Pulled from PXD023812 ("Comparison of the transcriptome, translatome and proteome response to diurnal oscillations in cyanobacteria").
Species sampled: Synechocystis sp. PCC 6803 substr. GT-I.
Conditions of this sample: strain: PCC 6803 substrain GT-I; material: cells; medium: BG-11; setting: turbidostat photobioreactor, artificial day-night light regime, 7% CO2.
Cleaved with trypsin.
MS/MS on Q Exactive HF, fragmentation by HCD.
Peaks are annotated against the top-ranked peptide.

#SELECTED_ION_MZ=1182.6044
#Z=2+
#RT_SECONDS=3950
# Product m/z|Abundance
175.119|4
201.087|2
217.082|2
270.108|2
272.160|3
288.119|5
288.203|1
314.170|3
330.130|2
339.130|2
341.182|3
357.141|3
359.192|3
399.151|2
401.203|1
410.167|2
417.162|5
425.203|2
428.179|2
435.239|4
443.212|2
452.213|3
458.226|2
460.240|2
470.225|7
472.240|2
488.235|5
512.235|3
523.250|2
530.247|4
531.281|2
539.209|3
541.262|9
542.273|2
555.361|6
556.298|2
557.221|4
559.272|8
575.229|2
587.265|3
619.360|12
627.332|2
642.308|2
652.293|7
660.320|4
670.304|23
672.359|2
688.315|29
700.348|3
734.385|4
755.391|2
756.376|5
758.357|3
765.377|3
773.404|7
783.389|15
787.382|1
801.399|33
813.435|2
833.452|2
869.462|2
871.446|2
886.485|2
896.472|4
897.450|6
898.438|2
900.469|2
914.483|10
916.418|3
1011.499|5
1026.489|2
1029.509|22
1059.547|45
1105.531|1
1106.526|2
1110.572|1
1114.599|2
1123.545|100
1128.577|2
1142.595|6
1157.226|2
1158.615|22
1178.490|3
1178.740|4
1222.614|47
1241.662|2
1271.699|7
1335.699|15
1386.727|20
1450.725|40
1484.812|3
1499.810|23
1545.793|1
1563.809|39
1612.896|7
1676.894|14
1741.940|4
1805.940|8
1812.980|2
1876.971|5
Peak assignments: 175.119 y1 +R | 288.203 y2 +L | 435.239 y3 +M(ox) | 619.360 y5 +AI | 734.385 y6 +D | 897.450 y7 +Y | 1026.489 y8 +E | 1123.545 y9 +P | 1222.614 y10 +V | 1335.699 y11 +I | 1450.725 y12 +D | 1563.809 y13 +I | 1676.894 y14 +I | 1805.940 y15 +E | 1876.971 y16 +A | 272.160 b3 +TGL | 359.192 b4 +S | 488.235 b5 +E | 559.272 b6 +A | 688.315 b7 +E | 801.399 b8 +I | 914.483 b9 +I | 1029.509 b10 +D | 1142.595 b11 +I | 1241.662 b12 +V | 555.361 y5-CH4SO | 833.452 y7-CH4SO | 1059.547 y9-CH4SO | 1105.531 y9-H2O | 1106.526 y9-NH3 | 1158.615 y10-CH4SO | 1271.699 y11-CH4SO | 1386.727 y12-CH4SO | 1499.810 y13-CH4SO | 1545.793 y13-H2O | 773.404 y13-H2O^2 | 1612.896 y14-CH4SO | 1741.940 y15-CH4SO | 1812.980 y16-CH4SO | 341.182 b4-H2O | 470.225 b5-H2O | 541.262 b6-H2O | 670.304 b7-H2O | 783.389 b8-H2O | 896.472 b9-H2O | 1011.499 b10-H2O | 460.240 a5 | 531.281 a6 | 660.320 a7 | 886.485 a9 | 1114.599 a11 | 201.087 int. EA | 217.082 int. SE | 270.108 int. SEA-H2O | 288.119 int. SEA | 314.170 int. AEI | 330.130 int. EAE | 401.203 int. LSEA | 417.162 int. SEAE | 443.212 int. EAEI
Top hit: TGLSEAEIIDIVPEYDAIM(ox)LR
Reliability: very strong
Could also be: nothing close
Mods: oxidation on M19 | Elemental formula: C104H170N24O36S | Explained intensity: 87% | Bond coverage: 17 of 20 | Neutral mass: 2363.194 Da